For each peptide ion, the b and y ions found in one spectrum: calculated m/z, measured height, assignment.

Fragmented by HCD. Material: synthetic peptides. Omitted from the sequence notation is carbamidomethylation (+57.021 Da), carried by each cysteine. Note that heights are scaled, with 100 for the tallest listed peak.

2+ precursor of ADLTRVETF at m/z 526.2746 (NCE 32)
166.0863 100 y1
187.0713 29 b2
267.1339 44 y2
300.1554 3 b3
393.2112 2 b7 2+
401.2031 2 b4
443.7351 2 b8 2+
557.3042 22 b5
651.3461 20 y5
656.3726 14 b6
752.3937 75 y6
785.4152 74 b7
865.4778 70 y7
886.4629 30 b8
980.5048 24 y8

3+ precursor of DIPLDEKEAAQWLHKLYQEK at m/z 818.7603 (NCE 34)
147.1128 48 y1
229.1183 39 b2
276.1554 28 y2
326.1711 100 b3
404.2140 24 y3
406.2134 2 b7 2+
473.2613 37 y7 2+
529.8033 8 y8 2+
567.2773 58 y4
622.8430 11 y9 2+
680.3614 60 y5
722.3908 9 y11 2+
757.9094 21 y12 2+
808.4564 59 y6
822.4307 28 y13 2+
886.4781 30 y14 2+
944.5018 6 b16 2+
945.5153 68 y7
950.9995 28 y15 2+
1008.5129 57 y16 2+
1058.5994 24 y8
1065.0549 22 y17 2+
1113.5813 39 y18 2+
1244.6786 17 y9
1372.7372 4 y10

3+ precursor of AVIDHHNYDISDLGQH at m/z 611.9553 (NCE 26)
156.0768 55 y1
171.1128 35 b2
227.6241 1 y4 2+
284.1353 3 y2
284.1969 3 b3
285.1375 1 y5 2+
328.6536 2 y6 2+
337.1745 1 b6 2+
341.1568 20 y3
385.1956 4 y7 2+
394.1959 17 b7 2+
399.2238 2 b4
454.2408 29 y4
475.7276 15 b8 2+
524.2407 4 y9 2+
533.2410 100 b9 2+
536.2827 2 b5
569.2678 17 y5
581.2622 2 y10 2+
589.7831 16 b10 2+
633.2991 7 b11 2+
649.7916 7 y11 2+
656.2998 55 y6
673.3416 6 b6
690.8126 26 b12 2+
718.3211 17 y12 2+
747.3546 3 b13 2+
769.3839 19 y7
775.8346 22 y13 2+
787.3846 5 b7
832.3766 52 y14 2+
839.8947 3 b15 2+
881.9108 2 y15 2+
884.4108 15 y8
950.4479 2 b8
1047.4741 5 y9
1065.4749 10 b9
1161.5171 3 y10
1178.5588 1 b10
1298.5760 2 y11
1380.6179 2 b12
1550.7234 1 b14